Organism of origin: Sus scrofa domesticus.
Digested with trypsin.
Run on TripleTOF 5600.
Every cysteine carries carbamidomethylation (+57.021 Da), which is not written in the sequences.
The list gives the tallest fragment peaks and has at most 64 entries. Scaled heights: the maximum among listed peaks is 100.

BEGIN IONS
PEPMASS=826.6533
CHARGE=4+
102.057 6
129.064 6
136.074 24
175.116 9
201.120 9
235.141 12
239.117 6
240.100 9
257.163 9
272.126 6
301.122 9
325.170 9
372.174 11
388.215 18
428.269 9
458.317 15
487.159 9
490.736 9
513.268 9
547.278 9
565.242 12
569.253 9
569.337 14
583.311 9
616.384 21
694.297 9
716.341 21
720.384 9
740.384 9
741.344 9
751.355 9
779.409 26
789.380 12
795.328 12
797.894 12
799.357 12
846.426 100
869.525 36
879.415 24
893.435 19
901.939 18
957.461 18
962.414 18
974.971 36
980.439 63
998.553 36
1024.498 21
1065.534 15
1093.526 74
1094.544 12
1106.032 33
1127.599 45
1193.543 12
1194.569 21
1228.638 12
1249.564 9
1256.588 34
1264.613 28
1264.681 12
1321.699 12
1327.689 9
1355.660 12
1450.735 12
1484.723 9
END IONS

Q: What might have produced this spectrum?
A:
1. AERPDFYTIYVEQPDSAGHEEGPVSAAVIR 99%

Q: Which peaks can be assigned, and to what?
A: 102.06 (Imm-E), 136.07 (Imm-Y), 175.12 (y1), 458.32 (y4), 490.74 (b8^2), 547.28 (b9^2), 565.24 (internal PDSAGH), 616.38 (y6), 716.34 (b6), 740.38 (y15^2), 789.38 (y16-NH3^2), 797.89 (y16^2), 846.43 (y17^2), 869.53 (y9), 879.42 (b7), 901.94 (y18-NH3^2), 974.97 (y19^2), 980.44 (b8), 998.55 (y10), 1024.50 (y20^2), 1065.53 (a9), 1093.53 (b9), 1106.03 (y21^2), 1127.60 (y11), 1256.59 (b10), 1264.68 (y12), 1321.70 (y13), 1355.66 (b11), 1484.72 (b12)

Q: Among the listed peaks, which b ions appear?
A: b6, b7, b8, b9, b10, b11 and b12.

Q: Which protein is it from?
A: Ectonucleotide pyrophosphatase/phosphodiesterase family member 3 (ENPP3, K7GMV8), residues 311 to 340 (shared; other genes: 15).

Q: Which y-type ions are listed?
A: y1, y4, y6, y9, y10, y11, y12, y13, y15, y16, y17, y19, y20 and y21.